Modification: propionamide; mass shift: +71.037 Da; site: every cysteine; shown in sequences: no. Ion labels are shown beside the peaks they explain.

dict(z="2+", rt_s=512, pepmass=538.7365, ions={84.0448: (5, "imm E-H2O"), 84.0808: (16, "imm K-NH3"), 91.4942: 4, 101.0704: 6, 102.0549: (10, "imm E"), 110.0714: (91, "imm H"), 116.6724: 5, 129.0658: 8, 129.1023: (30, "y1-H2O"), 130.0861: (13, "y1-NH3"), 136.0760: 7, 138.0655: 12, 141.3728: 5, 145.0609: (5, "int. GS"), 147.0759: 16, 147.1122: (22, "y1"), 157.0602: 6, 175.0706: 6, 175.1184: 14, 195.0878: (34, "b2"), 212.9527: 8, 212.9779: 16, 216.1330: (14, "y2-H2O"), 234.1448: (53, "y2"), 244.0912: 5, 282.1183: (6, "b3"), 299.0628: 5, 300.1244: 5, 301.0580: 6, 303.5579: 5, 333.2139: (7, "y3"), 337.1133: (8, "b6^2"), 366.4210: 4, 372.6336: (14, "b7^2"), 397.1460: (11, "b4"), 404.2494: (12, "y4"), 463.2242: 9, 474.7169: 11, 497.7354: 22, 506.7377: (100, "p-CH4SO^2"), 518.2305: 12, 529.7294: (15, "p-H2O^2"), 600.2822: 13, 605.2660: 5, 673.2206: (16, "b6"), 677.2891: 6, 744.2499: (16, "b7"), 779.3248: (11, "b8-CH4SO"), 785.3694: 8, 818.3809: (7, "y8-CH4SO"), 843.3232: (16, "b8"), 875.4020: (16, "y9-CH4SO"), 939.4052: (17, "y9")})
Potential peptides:
- HGSN(+0.98)M(+15.99)EAVSK (0.98)
PTMs: deamidation on N4 and oxidation on M5
Molecular formula: C42H69N13O18S
Monoisotopic mass: 1075.4604 Da
Mass error: -1.8 ppm
Bonds covered: 8 of 9
From protein: Acetyl-CoA acetyltransferase 2 (ACAT2, Q17QI3)
Protein's organism: Bos taurus
Measured neutral mass: 1075.458 Da
Stretches of unproven order: M5-E6

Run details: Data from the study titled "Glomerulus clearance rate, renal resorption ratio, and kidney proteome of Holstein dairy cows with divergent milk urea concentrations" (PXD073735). The analysed material came from Bos taurus. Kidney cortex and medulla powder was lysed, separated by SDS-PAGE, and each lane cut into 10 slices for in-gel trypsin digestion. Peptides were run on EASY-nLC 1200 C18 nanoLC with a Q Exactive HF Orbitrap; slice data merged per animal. Conditions of this sample: strain: German Holstein; material: kidney cortex and medulla; medium: total mixed ration, 15% crude protein. The protease here was trypsin. Data acquired on Q Exactive HF.